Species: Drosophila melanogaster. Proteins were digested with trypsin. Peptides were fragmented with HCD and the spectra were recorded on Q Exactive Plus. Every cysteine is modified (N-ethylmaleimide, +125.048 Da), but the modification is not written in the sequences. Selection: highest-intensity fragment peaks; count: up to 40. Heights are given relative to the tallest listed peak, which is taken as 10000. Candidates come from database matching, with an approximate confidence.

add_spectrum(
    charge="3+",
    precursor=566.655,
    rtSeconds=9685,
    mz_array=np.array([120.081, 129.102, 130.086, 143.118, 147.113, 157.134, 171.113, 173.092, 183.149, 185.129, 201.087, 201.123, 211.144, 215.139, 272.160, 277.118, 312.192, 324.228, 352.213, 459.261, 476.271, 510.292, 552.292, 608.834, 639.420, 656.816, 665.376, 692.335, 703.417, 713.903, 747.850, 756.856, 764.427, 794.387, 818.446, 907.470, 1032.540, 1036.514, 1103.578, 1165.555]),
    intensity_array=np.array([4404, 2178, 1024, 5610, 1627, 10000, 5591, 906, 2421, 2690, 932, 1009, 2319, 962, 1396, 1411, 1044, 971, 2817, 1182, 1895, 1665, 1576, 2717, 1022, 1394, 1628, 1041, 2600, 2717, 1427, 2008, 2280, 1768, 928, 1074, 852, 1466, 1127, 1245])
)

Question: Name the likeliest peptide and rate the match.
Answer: AVTPLLADVDPLKM(+15.99)AK
Certainty: firm, 99%
Next best: none close

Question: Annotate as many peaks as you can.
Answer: 147.11: y1, 703.42: y6, 352.21: y6²⁺, 818.45: y7, 459.26: y8²⁺, 1032.54: y9, 1103.58: y10, 552.29: y10²⁺, 608.83: y11²⁺, 665.38: y12²⁺, 713.90: y13²⁺, 476.27: y13³⁺, 764.43: y14²⁺, 171.11: b2, 272.16: b3, 129.10: y1-H2O, 130.09: y1-NH3, 201.12: y2-NH3, 639.42: y6-CH4SO, 143.12: a2, 157.13: int LA-CO, 183.15: int PL-CO, 185.13: int LA, 211.14: int PL, 312.19: int TPL, 324.23: int PLL, 510.29: int PLLAD